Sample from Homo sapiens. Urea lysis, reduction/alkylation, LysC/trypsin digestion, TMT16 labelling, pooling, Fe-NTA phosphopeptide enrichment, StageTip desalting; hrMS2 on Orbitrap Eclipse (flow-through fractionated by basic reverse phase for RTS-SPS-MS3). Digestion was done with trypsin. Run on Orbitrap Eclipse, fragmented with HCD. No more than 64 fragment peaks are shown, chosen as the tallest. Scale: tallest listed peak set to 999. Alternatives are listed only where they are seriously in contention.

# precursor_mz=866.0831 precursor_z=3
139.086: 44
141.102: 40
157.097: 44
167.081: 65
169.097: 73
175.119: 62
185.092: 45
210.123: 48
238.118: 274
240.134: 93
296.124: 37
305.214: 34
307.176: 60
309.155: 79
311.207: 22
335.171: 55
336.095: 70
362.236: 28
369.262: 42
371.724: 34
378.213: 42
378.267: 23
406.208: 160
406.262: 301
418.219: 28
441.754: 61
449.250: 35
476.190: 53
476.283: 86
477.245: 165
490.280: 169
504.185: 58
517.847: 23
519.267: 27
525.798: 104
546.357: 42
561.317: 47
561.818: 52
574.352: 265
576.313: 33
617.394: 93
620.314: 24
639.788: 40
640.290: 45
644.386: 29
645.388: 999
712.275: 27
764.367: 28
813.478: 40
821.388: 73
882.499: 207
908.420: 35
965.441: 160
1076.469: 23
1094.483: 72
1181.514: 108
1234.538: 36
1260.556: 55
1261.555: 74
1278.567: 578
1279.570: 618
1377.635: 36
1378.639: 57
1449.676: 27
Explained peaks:
175.119 y1 +R
418.219 y3 +GW
519.267 y4 +T
620.314 y5 +T
764.367 y7 +GS
821.388 y8 +G
908.420 y9 +S
965.441 y10 +G
1094.483 y11 +E
1181.514 y12 +S
1278.567 y13 +P
639.788 y13^2
1377.635 y14 +V
406.262 b1 +[+304.2071]-T
574.352 b3 +PA
645.388 b4 +A
813.478 b6 +PA
1076.469 y11-H2O
1260.556 y13-H2O
882.499 b7-H3PO4
378.267 a1
546.357 a3
617.394 a4
141.102 internal PA-CO
157.097 internal PS-CO
167.081 internal PS-H2O
169.097 internal PA
185.092 internal PS
240.134 internal PAA
336.095 internal PAS[+79.9663]
504.185 internal PAS[+79.9663]PA
305.214 tag ion
640.290 y13^2 iso1
1261.555 y13-H2O iso1
1279.570 y13 iso1
1378.639 y14 iso1
Peptide candidates:
* [+304.2071]-TPAAPAS[+79.9663]PAAVPSEGSGGSTTGWR: 0.99
Modified residues: a TMTpro tag on the N-terminus and phosphorylation on S7; Formula: C102[13C]7H172N29[15N]2O40P; Calculated monoisotopic mass: 2595.2291 Da; Precursor mass error: -0.6 ppm; Bonds covered: 16 of 23; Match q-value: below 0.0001; Source protein: Major centromere autoantigen B (CENPB, P07199); Residues: 150-173; Observed mass: 2595.227 Da